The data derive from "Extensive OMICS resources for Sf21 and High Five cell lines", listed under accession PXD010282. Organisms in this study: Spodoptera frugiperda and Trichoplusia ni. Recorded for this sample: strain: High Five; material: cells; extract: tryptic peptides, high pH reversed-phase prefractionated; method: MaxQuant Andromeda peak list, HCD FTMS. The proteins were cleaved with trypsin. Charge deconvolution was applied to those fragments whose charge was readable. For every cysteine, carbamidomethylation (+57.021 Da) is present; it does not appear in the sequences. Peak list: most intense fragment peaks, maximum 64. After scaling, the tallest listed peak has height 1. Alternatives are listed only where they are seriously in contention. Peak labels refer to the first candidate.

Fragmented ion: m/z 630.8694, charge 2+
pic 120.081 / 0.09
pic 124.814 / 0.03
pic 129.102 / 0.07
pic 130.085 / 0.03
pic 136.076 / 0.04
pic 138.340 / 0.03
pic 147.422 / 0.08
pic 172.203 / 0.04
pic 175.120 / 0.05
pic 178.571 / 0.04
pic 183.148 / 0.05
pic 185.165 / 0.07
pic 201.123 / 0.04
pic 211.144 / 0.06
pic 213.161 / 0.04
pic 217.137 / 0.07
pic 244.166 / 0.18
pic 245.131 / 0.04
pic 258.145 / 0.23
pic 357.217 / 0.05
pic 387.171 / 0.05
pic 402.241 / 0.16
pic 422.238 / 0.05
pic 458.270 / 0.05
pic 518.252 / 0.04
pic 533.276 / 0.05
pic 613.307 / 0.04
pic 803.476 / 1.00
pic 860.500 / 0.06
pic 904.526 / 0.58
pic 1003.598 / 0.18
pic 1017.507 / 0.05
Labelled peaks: y1+ +R 175.12 | y7+ 803.48 | y7++ 402.24 | y8+ +T 904.53 | y9+ +V 1003.60 | b3+ +SGL 258.15 | b4+ +V 357.22 | b5+ +T 458.27 | int(LV-CO) 185.17 | int(VT) 201.12 | int(LV) 213.16 | int(PF) 245.13 | immonium F 120.08
Top candidate: SGLVTPFLSLAR (prob. 0.90)
Modifications: none
Calculated monoisotopic mass: 1259.7238 Da
Mass error: +0.4 ppm
Matched intensity: 71%
Cleavages seen: 4 of 11
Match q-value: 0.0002
From protein: Phospholipid-transporting ATPase (LOC113508578, A0A7E5X2S7)
Taxon: Trichoplusia ni
Residues the ladder does not order: S1-L3, P6-A11